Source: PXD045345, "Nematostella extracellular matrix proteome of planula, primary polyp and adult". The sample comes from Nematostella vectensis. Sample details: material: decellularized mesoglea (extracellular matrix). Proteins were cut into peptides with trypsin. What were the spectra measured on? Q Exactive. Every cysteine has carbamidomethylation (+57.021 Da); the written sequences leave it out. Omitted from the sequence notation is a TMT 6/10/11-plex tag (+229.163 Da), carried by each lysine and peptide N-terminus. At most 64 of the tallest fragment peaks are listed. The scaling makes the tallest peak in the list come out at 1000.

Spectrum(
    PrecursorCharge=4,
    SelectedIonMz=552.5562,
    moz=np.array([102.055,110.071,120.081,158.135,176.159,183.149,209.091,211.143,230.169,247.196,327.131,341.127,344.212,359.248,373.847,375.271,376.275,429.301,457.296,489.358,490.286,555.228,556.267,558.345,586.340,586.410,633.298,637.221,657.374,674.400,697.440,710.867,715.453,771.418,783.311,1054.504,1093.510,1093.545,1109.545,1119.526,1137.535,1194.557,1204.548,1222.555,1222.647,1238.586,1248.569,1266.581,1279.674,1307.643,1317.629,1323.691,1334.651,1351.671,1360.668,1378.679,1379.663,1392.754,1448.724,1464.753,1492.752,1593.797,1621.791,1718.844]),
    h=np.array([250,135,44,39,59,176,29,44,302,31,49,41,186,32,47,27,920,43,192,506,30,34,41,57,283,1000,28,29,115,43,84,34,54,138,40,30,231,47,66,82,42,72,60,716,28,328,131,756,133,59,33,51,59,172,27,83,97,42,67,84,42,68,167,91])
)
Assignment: NLEANLGGTEILEPLK with a calcium ion in place of two protons (+37.947 Da) (unlocalised)
Assignment confidence: very likely
Species: Nematostella vectensis
Observed mass: 2206.196 Da
Peak labels:
| m/z | ion |
|---|---|
| 102.055 | imm E |
| 183.149 | int. PL-CO |
| 211.143 | int. PL |
| 230.169 | whole tag |
| 344.212 | b1 |
| 359.248 | y1-NH3 |
| 376.275 | y1 |
| 429.301 | a2 |
| 457.296 | b2 |
| 489.358 | y2 |
| 558.345 | a3 |
| 586.340 | b3 |
| 586.410 | y3 |
| 657.374 | b4 |
| 697.440 | y4-H2O |
| 715.453 | y4 |
| 771.418 | b5 |
| 1238.586 | a10 |
| 1248.569 | b10-H2O |
| 1266.581 | b10 |
| 1323.691 | y10 |
| 1351.671 | a11 |
| 1379.663 | b11 |
| 1464.753 | a12 |
| 1492.752 | b12 |
| 1593.797 | a13 |
| 1621.791 | b13 |
| 1718.844 | b14 |